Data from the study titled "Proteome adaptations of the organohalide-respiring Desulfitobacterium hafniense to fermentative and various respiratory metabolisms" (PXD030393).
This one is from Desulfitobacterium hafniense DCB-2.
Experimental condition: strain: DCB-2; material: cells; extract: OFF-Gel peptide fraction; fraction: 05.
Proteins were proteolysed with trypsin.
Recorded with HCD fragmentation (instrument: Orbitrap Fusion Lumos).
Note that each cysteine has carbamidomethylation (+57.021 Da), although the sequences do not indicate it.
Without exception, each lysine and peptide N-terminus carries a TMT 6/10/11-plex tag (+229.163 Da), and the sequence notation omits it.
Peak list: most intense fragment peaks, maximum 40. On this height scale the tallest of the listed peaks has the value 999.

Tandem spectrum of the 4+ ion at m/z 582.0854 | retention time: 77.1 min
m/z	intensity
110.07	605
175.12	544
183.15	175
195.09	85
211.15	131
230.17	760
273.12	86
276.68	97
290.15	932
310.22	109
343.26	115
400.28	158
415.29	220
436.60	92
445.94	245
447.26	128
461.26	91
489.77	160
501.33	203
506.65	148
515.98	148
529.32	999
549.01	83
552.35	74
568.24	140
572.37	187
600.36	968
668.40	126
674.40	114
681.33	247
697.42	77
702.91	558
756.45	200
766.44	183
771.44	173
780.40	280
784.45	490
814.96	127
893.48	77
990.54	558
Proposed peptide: LGEAPSHGKPIVLYDDR
Est. probability: 0.99
Also possible: nothing close
Theoretical neutral mass: 2324.2894 Da
Intensity explained: 96%
Protein: Sporulation initiation inhibitor protein Soj (Dhaf_4954, B8G0L0)
Precursor neutral mass: 2324.312 Da
Labelled peaks:
110.07	605	H immonium
175.12	544	y1
183.15	175	PI-CO internal
195.09	85	HG internal
211.15	131	PI internal
230.17	760	intact tag
273.12	86	y2-NH3
276.68	97	none
290.15	932	y2
310.22	109	PIV internal
343.26	115	b1
400.28	158	b2
415.29	220	GK internal
436.60	92	none
445.94	245	b9^3
447.26	128	none
461.26	91	b7^2
489.77	160	b8^2
501.33	203	a3
506.65	148	none
515.98	148	b11^3
529.32	999	b3
549.01	83	b12^3
552.35	74	HGK internal
568.24	140	y4
572.37	187	a4
600.36	968	b4
668.40	126	b9^2
674.40	114	y9^2
681.33	247	y5
697.42	77	b5
702.91	558	y10^2
756.45	200	a6
766.44	183	b6-H2O
771.44	173	y11^2
780.40	280	y6
784.45	490	b6
814.96	127	y12^2
893.48	77	y7
990.54	558	y8